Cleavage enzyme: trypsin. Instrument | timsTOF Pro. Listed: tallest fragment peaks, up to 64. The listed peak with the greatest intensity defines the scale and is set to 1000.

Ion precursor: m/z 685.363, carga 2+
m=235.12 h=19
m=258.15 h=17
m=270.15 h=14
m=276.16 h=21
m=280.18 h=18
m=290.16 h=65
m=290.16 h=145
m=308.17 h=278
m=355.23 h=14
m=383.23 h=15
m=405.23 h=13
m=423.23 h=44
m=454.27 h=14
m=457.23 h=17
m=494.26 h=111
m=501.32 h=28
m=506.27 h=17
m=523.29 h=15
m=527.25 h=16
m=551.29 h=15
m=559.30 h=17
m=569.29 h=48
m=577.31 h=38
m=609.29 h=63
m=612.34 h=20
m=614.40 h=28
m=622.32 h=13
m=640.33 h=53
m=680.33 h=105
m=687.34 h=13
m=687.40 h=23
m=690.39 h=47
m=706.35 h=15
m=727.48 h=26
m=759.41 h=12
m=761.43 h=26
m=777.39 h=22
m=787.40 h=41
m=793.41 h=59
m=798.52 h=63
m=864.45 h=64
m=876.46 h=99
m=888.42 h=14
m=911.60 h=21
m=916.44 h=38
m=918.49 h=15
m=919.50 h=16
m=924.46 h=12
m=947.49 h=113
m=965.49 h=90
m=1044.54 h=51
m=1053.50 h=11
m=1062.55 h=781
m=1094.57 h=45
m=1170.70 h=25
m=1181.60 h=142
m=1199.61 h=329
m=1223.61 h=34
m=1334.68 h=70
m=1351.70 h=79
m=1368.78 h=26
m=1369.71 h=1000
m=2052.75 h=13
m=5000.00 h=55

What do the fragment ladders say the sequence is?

The neutral mass calculated from the precursor m/z 685.363 and charge 2+ is 1368.711 Da.

With water plus a proton (19.018) as the starting point, the y ladder from the C-terminus reads:
y2 276.16: +257.14 = a mass that would fit E + K, or R + T
y3 423.23: +147.07 = F
y4 494.26: +71.03 = A
y5 609.29: +115.03 = D
y6 680.33: +71.04 = A
y7 793.41: +113.08 = L/I
y8 864.45: +71.04 = A
y9 965.49: +101.04 = T
y10 1062.55: +97.06 = P
y11 1199.61: +137.06 = H
Last y -> MH+ (whole peptide): 170.11 = a mass that would fit A + V, or G + L/I

b ladder, read from the N-terminal end, beginning with a proton (1.007):
b? 308.17: +307.16 = an unassigned stretch
b? 405.23: +97.06 = P
b? 506.27: +101.04 = T
b? 577.31: +71.04 = A
b? 690.39: +113.08 = L/I
b? 761.43: +71.04 = A
b? 876.46: +115.03 = D
b? 947.49: +71.03 = A
b? 1094.57: +147.08 = F
b? 1223.61: +129.04 = E
Step from the final b ion to the whole peptide (MH+ - H2O): 128.10 = K

The steps fix <170.11>HPTALADAFEK, where a mass stands for residues that they leave open. I and L are not distinguished.

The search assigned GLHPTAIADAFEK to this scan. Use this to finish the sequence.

Gap 170.11 -> GL (170.106)
The peptide's calculated mass is 1368.704 Da.

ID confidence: 99%
Labelled peaks: int(HP) (235.12), y2-H2O (258.15), int(PTA) (270.15), y2 (276.16), a3 (280.18), b3-H2O (290.16), b3 (308.17), int(PTAI) (383.23), b4 (405.23), y3 (423.23), int(PTAIA) (454.27), y4 (494.26), b5 (506.27), b6-H2O (559.30), int(PTAIAD) (569.29), b6 (577.31), y5 (609.29), y6 (680.33), b7 (690.39), b8 (761.43), y7 (793.41), y8 (864.45), b9 (876.46), a10 (919.50), b10 (947.49), y9 (965.49), y10-H2O (1044.54), y10 (1062.55), b11 (1094.57), y11-H2O (1181.60), y11 (1199.61), b12 (1223.61), parent (1369.71)
Likely also present: VVEEIAIIPTKR [z=2] - b4 (457.23), y4 (501.32), y5 (614.40), y6 (727.48), y7 (798.52), y8 (911.60)